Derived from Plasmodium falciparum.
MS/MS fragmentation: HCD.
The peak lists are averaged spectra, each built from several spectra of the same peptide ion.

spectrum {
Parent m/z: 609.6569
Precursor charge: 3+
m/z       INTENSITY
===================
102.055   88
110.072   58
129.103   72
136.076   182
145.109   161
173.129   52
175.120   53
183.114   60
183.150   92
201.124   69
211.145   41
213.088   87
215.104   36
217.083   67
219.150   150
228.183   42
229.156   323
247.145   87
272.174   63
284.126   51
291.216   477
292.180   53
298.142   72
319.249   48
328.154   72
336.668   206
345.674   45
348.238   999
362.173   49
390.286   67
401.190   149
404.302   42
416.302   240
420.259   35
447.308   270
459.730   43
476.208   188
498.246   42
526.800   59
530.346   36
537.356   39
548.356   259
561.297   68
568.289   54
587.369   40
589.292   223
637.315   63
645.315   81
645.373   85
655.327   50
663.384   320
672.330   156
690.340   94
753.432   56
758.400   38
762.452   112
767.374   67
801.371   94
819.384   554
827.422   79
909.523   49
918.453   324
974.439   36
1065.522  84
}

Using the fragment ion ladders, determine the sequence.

Charge 3+ and m/z 609.6569 put the neutral mass of the precursor at 1825.949 Da.

The y series is read from the C-terminus and starts from water plus a proton (19.018):
y1 291.216: +272.198 = K(+144.10)
y2 348.238: +57.022 = G
y3 447.308: +99.070 = V
y4 548.356: +101.048 = T
y5 663.384: +115.028 = D
y6 762.452: +99.068 = V
y7 909.523: +147.071 = F
Gap between the last y ion and the whole peptide (MH+): 917.43 = a stretch that the mass alone does not identify

b series, read from the N-terminus, starting from a proton (1.007):
b(n) 476.208: +475.201 = a stretch that the mass alone does not identify
b(n) 589.292: +113.084 = L/I
b(n) 690.340: +101.048 = T
b(n) 819.384: +129.044 = E
b(n) 918.453: +99.069 = V
b(n) 1065.522: +147.069 = F

The steps fix <475.201>LTEVFVDTVGK[iTRAQ4plex], where a mass stands for residues that they leave open. L stands for leucine or isoleucine, which have the same mass.

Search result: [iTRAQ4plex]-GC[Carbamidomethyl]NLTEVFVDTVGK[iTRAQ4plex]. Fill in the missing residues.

The gap of 475.201 is [iTRAQ4plex]-GC[Carbamidomethyl]N, calculated 475.197.
Peptide mass: 1825.949 Da (calculated).

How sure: confident
Ions assigned:
291.216	y(1) +K[iTRAQ4plex]
348.238	y(2) +G
447.308	y(3) +V
548.356	y(4) +T
663.384	y(5) +D
762.452	y(6) +V
909.523	y(7) +F
476.208	b(3) +[iTRAQ4plex]-GC[Carbamidomethyl]N
589.292	b(4) +L
690.340	b(5) +T
819.384	b(6) +E
918.453	b(7) +V
1065.522	b(8) +F
530.346	y(4)-H2O
645.373	y(5)-H2O
672.330	b(5)-H2O
801.371	b(6)-H2O
561.297	a(4)
173.129	internal-TV-CO
183.114	internal-TV-H2O
201.124	internal-TV
215.104	internal-VD
217.083	internal-DT
219.150	internal-VF-CO
247.145	internal-VF
362.173	internal-FVD
102.055	immonium E
145.109	intact tag